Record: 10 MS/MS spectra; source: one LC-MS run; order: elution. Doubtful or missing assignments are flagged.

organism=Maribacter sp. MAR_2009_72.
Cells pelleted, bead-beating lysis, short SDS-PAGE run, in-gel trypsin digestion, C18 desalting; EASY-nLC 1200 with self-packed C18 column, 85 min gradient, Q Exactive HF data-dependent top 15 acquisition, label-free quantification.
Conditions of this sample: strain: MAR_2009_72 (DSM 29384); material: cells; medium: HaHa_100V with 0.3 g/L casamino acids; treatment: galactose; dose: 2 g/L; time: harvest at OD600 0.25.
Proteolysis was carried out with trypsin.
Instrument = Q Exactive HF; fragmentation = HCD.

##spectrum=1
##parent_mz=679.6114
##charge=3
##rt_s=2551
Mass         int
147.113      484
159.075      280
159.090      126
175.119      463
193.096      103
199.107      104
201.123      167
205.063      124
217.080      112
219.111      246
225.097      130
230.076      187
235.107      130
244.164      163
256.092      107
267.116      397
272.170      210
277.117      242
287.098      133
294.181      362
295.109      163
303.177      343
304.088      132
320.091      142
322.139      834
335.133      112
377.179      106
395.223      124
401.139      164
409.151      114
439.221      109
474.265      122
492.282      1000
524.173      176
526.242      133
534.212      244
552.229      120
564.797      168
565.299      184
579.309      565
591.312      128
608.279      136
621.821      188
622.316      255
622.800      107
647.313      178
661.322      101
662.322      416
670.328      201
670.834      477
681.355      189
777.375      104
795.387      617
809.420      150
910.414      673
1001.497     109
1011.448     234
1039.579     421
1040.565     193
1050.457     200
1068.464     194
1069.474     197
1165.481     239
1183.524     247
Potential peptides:
1) SAYMNDGNN[Deamidated]GTDDTSPTFK via the M+1 peak, 65%
2) SAYMNDGN[Deamidated]NGTDDTSPTFK via the M+1 peak, 10%
3) SAYMN[Deamidated]DGNNGTDDTSPTFK via the M+1 peak, 10%
Fragment assignments, assuming the first:
- y1, 147.113
- b2, 159.075
- int(PT), 199.107
- int(TD), 217.080
- int(ND), 230.076
- int(AY), 235.107
- int(YM-CO), 267.116
- int(NDG), 287.098
- y2, 294.181
- int(YM), 295.109
- b3, 322.139
- y3, 395.223
- int(NDGN), 401.139
- int(YMN), 409.151
- y4-H2O, 474.265
- y4, 492.282
- y10-NH3^2, 526.242
- y5, 579.309
- y7-H2O, 777.375
- y7, 795.387
- y8, 910.414
- y9, 1011.448
- y10-H2O, 1050.457
- y10, 1068.464
- y10 13C, 1069.474
- y11-H2O, 1165.481
- y11, 1183.524

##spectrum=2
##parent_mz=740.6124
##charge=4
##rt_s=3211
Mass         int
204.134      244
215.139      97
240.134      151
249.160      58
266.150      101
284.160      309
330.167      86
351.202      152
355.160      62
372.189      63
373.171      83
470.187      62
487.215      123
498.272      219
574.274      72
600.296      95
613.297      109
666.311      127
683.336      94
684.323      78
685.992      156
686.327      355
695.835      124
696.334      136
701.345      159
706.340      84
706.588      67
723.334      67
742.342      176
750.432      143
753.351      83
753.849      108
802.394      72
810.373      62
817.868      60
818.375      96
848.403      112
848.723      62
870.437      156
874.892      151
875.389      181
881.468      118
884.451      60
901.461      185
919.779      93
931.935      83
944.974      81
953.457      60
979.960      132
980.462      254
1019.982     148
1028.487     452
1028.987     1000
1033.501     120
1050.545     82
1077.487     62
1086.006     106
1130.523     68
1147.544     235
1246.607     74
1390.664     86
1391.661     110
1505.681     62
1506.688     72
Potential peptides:
1) VTTLDEKNPPLNEDGSVNYKEDFFGK via the M+3 peak, 90%
2) VTTLDEKNPPLN[Deamidated]EDGSVNYKEDFFGK via the M+2 peak, 5%
The extra dalton could be deamidation or an isotope peak.
Modifications: none
Share of listed intensity explained: 75%
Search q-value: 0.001
Fragment assignments, assuming the first:
- y2, 204.134
- int(TL), 215.139
- b3-H2O, 284.160
- int(TLD), 330.167
- y3, 351.202
- int(DEK-H2O), 355.160
- int(EKN), 372.189
- int(DEK), 373.171
- int(DEKN), 487.215
- y4, 498.272
- y9^2, 574.274
- y5, 613.297
- int(PPLNED), 666.311
- y18^3, 685.992
- y18^3 13C, 686.327
- y12^2, 695.835
- y12^2 13C, 696.334
- y6, 742.342
- y13^2, 753.351
- y13^2 13C, 753.849
- y14^2, 817.868
- y14^2 13C, 818.375
- y7, 870.437
- y15^2, 874.892
- y15^2 13C, 875.389
- b8, 901.461
- b18-H2O^2, 953.457
- y17^2, 979.960
- y17^2 13C, 980.462
- y18-NH3^2, 1019.982
- y18^2, 1028.487
- y18^2 13C, 1028.987
- y8, 1033.501
- y9-NH3, 1130.523
- y9, 1147.544
- y10, 1246.607
- y12, 1390.664
- y12 13C, 1391.661
- y13, 1505.681
- y13 13C, 1506.688

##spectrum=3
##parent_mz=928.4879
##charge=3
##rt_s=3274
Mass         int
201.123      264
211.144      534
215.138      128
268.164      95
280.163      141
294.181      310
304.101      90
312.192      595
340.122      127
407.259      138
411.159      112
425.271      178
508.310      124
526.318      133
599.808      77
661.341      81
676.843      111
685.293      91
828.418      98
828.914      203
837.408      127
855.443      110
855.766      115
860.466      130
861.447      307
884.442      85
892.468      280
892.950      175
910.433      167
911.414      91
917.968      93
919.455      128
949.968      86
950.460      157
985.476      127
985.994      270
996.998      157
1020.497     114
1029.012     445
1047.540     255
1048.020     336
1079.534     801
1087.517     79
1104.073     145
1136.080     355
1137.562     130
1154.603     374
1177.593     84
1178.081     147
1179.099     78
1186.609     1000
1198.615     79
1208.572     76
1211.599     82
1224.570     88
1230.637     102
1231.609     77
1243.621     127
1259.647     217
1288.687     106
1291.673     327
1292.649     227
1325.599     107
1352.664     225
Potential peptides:
1) VTPITLTSADQFRPGPPPM[Oxidation]VGSEQLK via the M+1 peak, 90%
Modifications: oxidation on M19
Share of listed intensity explained: 59%
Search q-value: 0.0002
Fragment assignments:
- b2, 201.123
- b3-H2O, 280.163
- int(TPI-H2O), 294.181
- int(TPI), 312.192
- y11^2, 599.808
- y6, 661.341
- y13^2, 676.843
- y15^2, 828.418
- y15^2 13C, 828.914
- y16-CH4SO^2, 860.466
- y24^3, 861.447
- y16^2, 892.468
- y17^2, 949.968
- y18^2, 985.476
- y19-NH3^2, 1020.497
- y19^2, 1029.012
- y20-CH4SO^2, 1047.540
- y20^2, 1079.534
- y21-CH4SO^2, 1104.073
- y21^2, 1136.080
- y22-CH4SO^2, 1154.603
- y22-H2O^2, 1177.593
- y22-NH3^2, 1178.081
- y22^2, 1186.609
- y11, 1198.615
- y13-CH4SO, 1288.687
- y24^2, 1291.673
- y13, 1352.664

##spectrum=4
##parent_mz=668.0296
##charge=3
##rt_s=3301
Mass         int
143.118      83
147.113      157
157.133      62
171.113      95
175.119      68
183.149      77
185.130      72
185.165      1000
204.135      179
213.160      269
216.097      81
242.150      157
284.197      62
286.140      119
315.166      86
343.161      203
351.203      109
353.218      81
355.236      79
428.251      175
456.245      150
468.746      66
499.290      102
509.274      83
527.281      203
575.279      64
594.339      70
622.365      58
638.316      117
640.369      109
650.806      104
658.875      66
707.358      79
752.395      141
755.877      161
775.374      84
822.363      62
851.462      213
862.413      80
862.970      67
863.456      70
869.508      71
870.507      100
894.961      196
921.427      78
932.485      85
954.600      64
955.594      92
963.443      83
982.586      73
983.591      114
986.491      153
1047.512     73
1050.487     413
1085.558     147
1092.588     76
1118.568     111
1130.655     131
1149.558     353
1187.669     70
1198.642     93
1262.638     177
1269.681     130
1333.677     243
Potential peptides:
1) VLN[Deamidated]GLGIAIVSTSHGVM[Oxidation]TSK via the M+1 peak, 90%
Modifications: deamidation on N3 and oxidation on M17
Share of listed intensity explained: 52%
Fragment assignments:
- y1, 147.113
- a2, 185.165
- b2, 213.160
- int(GIA), 242.150
- int(LGI), 284.197
- int(LN[Deamidated]G), 286.140
- int(N[Deamidated]GLG), 343.161
- int(LGIA), 355.236
- y11^2, 575.279
- y6, 638.316
- y15^2, 752.395
- y7, 775.374
- y8, 862.413
- y18^2, 894.961
- y10-CH4SO, 986.491
- y10, 1050.487
- y11-CH4SO, 1085.558
- y11, 1149.558
- y12-CH4SO, 1198.642
- y12, 1262.638
- y13-CH4SO, 1269.681
- y13, 1333.677

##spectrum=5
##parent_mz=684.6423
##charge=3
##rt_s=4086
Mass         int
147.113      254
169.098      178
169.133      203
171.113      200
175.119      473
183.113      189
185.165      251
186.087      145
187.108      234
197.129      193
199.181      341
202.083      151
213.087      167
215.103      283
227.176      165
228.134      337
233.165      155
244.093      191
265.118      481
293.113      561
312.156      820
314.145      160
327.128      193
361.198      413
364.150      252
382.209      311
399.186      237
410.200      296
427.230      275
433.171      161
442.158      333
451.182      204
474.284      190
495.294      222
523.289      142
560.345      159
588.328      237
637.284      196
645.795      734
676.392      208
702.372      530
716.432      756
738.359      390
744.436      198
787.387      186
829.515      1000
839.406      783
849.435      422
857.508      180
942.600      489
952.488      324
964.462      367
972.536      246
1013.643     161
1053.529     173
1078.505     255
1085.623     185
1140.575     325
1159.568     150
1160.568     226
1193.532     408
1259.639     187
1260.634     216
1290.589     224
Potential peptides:
1) YEASPVDPN[Deamidated]NDFNNLWR, 85%
2) YEASPVDPNN[Deamidated]DFNNLWR, 5%
Modifications: deamidation on N9
Share of listed intensity explained: 40%
Fragment assignments, assuming the first:
- y1, 175.119
- a2, 265.118
- b2, 293.113
- int(PVD), 312.156
- int(PN[Deamidated]N), 327.128
- y2, 361.198
- b3, 364.150
- int(SPVD), 399.186
- b4-H2O, 433.171
- int(DPN[Deamidated]N), 442.158
- b4, 451.182
- y3, 474.284
- y4, 588.328
- y10-NH3^2, 637.284
- y10^2, 645.795
- y5, 702.372
- y6, 849.435
- y7, 964.462
- y8, 1078.505
- y9, 1193.532
- y10, 1290.589

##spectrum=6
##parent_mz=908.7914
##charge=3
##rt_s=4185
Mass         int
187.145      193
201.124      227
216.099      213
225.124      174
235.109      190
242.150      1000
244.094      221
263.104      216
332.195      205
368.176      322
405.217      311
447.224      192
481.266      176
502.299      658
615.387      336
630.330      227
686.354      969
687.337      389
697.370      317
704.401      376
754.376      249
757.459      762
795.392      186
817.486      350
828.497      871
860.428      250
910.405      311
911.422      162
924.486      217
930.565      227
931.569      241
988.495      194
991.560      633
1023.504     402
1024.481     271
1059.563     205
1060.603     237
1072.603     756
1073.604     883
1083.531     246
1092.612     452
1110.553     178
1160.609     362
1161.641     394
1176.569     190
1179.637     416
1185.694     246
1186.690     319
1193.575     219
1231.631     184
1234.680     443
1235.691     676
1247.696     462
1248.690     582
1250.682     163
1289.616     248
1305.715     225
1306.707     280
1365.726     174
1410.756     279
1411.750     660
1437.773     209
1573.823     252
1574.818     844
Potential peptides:
1) VMHIANEDLSTFNASTYAAALGQAVK via the M+2 peak, 90%
2) VMHIANEDLSTFN[Deamidated]ASTYAAALGQAVK via the M+1 peak, 5%
The extra dalton could be deamidation or an isotope peak.
Modifications: none
Share of listed intensity explained: 32%
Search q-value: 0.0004
Fragment assignments, assuming the first:
- int(ALG), 242.150
- b3, 368.176
- b4, 481.266
- y5, 502.299
- y6, 615.387
- y8, 757.459
- b7, 795.392
- y9, 828.497
- b8, 910.405
- y10, 991.560
- b9, 1023.504
- y11, 1092.612
- y12-H2O, 1161.641
- y12, 1179.637
- b11-H2O, 1193.575
- y13, 1250.682

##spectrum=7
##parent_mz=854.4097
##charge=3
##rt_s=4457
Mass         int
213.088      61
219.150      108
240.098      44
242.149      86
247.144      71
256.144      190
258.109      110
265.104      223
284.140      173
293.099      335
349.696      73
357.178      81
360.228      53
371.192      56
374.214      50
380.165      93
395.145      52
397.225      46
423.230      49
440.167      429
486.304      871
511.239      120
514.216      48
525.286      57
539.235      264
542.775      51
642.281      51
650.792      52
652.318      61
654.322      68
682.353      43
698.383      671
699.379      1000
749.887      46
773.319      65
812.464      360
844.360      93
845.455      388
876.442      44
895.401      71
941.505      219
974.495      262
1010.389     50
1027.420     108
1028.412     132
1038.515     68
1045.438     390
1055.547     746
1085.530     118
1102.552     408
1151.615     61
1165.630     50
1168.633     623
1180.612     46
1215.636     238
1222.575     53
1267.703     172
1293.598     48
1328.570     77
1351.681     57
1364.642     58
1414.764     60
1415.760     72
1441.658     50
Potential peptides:
1) VGMGDGQQASNPW[Oxidation]LQEFPDPITR via the M+2 peak, 55%
2) VGM[Oxidation]GDGQQASNPWLQEFPDPITR via the M+2 peak, 25%
3) VGMGDGQQASNP[Oxidation]WLQEFPDPITR via the M+2 peak, 10%
The site of the modification is ambiguous.
Fragment assignments, assuming the first:
- y6^2, 349.696
- int(LQE), 371.192
- y7^2, 423.230
- y4, 486.304
- y9-H2O^2, 542.775
- y6, 698.383
- b8, 773.319
- b9, 844.360
- y7, 845.455
- y8, 974.495
- b11-H2O, 1027.420
- b11-NH3, 1028.412
- b11, 1045.438
- y9-NH3, 1085.530
- y9, 1102.552
- y10, 1215.636

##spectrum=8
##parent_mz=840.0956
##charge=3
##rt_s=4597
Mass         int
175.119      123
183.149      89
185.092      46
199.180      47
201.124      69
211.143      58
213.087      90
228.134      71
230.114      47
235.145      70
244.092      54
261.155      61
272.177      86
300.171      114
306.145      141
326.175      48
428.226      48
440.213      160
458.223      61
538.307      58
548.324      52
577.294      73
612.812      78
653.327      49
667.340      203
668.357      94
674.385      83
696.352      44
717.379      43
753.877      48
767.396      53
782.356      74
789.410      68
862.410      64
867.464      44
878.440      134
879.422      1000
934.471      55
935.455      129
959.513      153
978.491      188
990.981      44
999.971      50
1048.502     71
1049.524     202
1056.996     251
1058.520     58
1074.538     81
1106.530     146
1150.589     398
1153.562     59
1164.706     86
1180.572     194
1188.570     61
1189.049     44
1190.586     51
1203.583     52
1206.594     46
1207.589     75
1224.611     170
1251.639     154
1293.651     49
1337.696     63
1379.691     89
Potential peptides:
1) ETLNPILENEAIMAVPDQ[Deamidated]YSIR via the M+1 peak, 90%
Modifications: deamidation on Q18
Share of listed intensity explained: 47%
Fragment assignments:
- y1, 175.119
- int(PI-CO), 183.149
- int(SI), 201.124
- int(PI), 211.143
- b2-H2O, 213.087
- int(LN), 228.134
- int(EN), 244.092
- b3-H2O, 326.175
- y7^2, 440.213
- b4, 458.223
- y5, 667.340
- b6, 668.357
- int(PILENE), 696.352
- y7, 879.422
- y8, 978.491
- y9, 1049.524
- y10, 1180.572
- b11-H2O, 1206.594
- b11-NH3, 1207.589
- b11, 1224.611
- y11, 1293.651
- b12, 1337.696

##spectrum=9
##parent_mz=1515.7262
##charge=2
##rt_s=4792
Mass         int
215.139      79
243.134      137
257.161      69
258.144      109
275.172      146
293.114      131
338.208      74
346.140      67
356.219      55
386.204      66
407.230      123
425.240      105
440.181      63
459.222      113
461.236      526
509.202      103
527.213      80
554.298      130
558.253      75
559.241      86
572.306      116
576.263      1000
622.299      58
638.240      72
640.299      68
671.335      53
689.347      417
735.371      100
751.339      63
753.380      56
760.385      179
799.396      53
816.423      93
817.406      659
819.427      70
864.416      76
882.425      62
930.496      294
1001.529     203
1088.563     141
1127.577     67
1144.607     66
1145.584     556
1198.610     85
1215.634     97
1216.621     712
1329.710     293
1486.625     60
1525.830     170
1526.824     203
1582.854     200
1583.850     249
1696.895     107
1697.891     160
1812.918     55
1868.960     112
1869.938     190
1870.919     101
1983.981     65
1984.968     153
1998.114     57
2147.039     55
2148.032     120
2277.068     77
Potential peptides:
1) ELLSFYEYDGDNGPVIAGSALGALN[Deamidated]GEQK via the M+2 peak, 90%
Modifications: deamidation on N25
Share of listed intensity explained: 84%
Fragment assignments:
- a2, 215.139
- b2, 243.134
- y2-H2O, 257.161
- y2-NH3, 258.144
- y2, 275.172
- int(YE), 293.114
- b3-H2O, 338.208
- b3, 356.219
- y3-H2O, 386.204
- b4-H2O, 425.240
- int(FYE), 440.181
- y4, 461.236
- int(SFYE), 527.213
- y5-H2O, 558.253
- y5-NH3, 559.241
- b5-H2O, 572.306
- y5, 576.263
- y6-H2O, 671.335
- y6, 689.347
- b6-H2O, 735.371
- b6, 753.380
- y7, 760.385
- y8-H2O, 799.396
- y8, 817.406
- b7-H2O, 864.416
- b7, 882.425
- y9, 930.496
- y10, 1001.529
- y11, 1088.563
- y12-H2O, 1127.577
- y12, 1145.584
- y13-H2O, 1198.610
- y13, 1216.621
- y14, 1329.710
- b13-NH3, 1486.625
- y16, 1525.830
- y16 13C, 1526.824
- y17, 1582.854
- y17 13C, 1583.850
- y18, 1696.895
- y18 13C, 1697.891
- y20, 1868.960
- y21, 1983.981
- y21 13C, 1984.968
- y22, 2147.039
- y22 13C, 2148.032

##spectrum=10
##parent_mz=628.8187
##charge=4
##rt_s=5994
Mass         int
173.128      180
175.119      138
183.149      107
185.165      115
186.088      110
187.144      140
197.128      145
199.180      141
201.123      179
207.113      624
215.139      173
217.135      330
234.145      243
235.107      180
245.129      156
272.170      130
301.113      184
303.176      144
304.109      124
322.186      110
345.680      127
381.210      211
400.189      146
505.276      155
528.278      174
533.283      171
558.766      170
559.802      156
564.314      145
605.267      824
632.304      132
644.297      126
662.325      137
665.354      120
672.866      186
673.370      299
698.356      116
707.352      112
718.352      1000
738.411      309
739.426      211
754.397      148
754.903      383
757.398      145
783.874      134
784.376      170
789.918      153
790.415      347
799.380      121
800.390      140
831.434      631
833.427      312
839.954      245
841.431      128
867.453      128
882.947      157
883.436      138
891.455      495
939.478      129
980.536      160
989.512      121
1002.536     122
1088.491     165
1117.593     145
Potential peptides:
1) YADGQVLVVHDLLGMTHEFNPR via the M+1 peak, 98%
Modifications: none
Share of listed intensity explained: 19%
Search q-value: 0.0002
Fragment assignments:
- y1, 175.119
- a2, 207.113
- b2, 235.107
- y2, 272.170
- y6^2, 400.189
- y4, 533.283
- y5, 662.325
- y13^2, 783.874
- y13^2 13C, 784.376
- y6, 799.380
- y6 13C, 800.390
- y15^2, 882.947
- y16^2, 939.478
- y9, 1088.491